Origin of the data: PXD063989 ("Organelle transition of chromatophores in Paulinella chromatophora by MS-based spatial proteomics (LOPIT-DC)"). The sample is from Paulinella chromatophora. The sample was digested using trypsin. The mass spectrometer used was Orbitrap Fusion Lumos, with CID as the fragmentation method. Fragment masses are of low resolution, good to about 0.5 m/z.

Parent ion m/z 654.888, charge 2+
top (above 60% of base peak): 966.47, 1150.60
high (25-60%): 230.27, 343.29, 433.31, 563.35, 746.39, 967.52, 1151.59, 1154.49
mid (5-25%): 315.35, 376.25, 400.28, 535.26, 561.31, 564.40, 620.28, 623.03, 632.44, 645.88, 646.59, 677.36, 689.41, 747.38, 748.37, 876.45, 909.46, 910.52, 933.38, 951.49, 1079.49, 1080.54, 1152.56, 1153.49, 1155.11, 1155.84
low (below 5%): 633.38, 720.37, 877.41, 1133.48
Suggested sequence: [TMT6plex]-IGYGGAQGK[TMT6plex]
How sure: near certain, 99%
Modifications: a TMT 6/10/11-plex tag on the N-terminus and a TMT 6/10/11-plex tag on K9
Calculated monoisotopic mass: 1307.7603 Da
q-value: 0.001
Neutral mass: 1307.761 Da
Order taken from the database: none
Annotated peaks: 315.35 (a1+); 343.29 (b1+); 376.25 (y1+); 400.28 (b2+); 433.31 (y2+); 535.26 (a3+); 561.31 (y3+); 563.35 (b3+); 564.40 (b3+ isotope); 620.28 (b4+); 632.44 (y4+); 633.38 (y4+ isotope); 645.88 (precursor-H2O++); 677.36 (b5+); 689.41 (y5+); 720.37 (a6+); 746.39 (y6+); 747.38 (y6+ isotope); 748.37 (b6+); 876.45 (b7+); 877.41 (b7+ isotope); 909.46 (y7+); 910.52 (y7+ isotope); 933.38 (b8+); 966.47 (y8+); 967.52 (y8+ isotope)